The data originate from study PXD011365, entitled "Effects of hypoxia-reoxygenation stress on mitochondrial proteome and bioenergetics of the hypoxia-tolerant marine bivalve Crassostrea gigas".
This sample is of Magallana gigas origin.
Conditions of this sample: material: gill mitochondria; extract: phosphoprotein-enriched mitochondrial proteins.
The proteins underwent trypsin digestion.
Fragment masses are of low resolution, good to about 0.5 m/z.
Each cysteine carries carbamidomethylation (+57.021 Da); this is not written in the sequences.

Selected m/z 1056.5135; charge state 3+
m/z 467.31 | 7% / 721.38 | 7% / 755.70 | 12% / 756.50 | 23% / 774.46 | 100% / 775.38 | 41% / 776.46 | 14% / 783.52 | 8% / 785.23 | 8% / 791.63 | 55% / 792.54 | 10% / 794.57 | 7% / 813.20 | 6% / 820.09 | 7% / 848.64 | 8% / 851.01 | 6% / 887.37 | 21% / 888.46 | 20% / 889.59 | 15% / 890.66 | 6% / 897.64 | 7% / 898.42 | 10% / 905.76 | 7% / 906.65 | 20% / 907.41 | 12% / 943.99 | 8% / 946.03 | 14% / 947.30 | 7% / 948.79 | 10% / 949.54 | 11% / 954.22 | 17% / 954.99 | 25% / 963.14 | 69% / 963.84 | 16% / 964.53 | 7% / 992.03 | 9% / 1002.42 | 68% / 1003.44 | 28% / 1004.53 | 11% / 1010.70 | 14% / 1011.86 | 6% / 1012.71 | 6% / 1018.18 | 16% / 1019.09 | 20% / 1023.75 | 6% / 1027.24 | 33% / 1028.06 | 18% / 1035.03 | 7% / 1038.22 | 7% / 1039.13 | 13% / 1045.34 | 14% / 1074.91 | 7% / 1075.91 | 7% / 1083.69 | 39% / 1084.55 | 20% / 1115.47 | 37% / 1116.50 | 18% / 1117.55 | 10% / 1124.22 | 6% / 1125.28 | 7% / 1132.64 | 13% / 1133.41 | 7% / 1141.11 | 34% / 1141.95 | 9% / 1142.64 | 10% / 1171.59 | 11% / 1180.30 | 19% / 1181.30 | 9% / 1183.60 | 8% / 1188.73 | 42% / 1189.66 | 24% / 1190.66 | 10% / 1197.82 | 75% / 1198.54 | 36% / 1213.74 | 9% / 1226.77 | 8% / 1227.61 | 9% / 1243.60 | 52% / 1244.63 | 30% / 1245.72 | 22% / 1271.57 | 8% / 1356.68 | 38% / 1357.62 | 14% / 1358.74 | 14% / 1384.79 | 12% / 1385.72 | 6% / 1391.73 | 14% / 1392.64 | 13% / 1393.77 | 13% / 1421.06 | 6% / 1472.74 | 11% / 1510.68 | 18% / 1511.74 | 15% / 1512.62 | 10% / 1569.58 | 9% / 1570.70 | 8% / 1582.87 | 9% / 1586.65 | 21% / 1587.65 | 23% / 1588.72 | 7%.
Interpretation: AGSNAGGQVSHGTFSNNPQIQIN[Deamidated]IPSEQSVK
Estimated confidence: high, 85%
Elemental formula: C133H211N41O49; Precursor error: -2.9 ppm; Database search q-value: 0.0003; From protein: Calpain catalytic domain-containing protein (A0A8W8MAY6); Species: Magallana gigas; Measured neutral mass: 3166.519 Da; Order not shown by the fragments: A1-V9, S10-F14, S15-N16, P18-Q19, P25-K31
Peak annotations: 774.46 y7; 775.38 y7 iso1; 791.63 y14^2+; 848.64 y15^2+; 887.37 y8; 906.65 b19^2+; 948.79 y17^2+; 963.14 b20^2+; 1002.42 y9; 1003.44 y9 iso1; 1027.24 b21^2+; 1083.69 b22^2+; 1115.47 y10; 1116.50 y10 iso1; 1141.11 b23^2+; 1188.73 b24-H2O^2+; 1197.82 b24^2+; 1213.74 y22^2+; 1243.60 y11; 1244.63 y11 iso1; 1271.57 b14; 1356.68 y12; 1357.62 y12 iso1; 1472.74 b16; 1586.65 b17; 1587.65 b17 iso1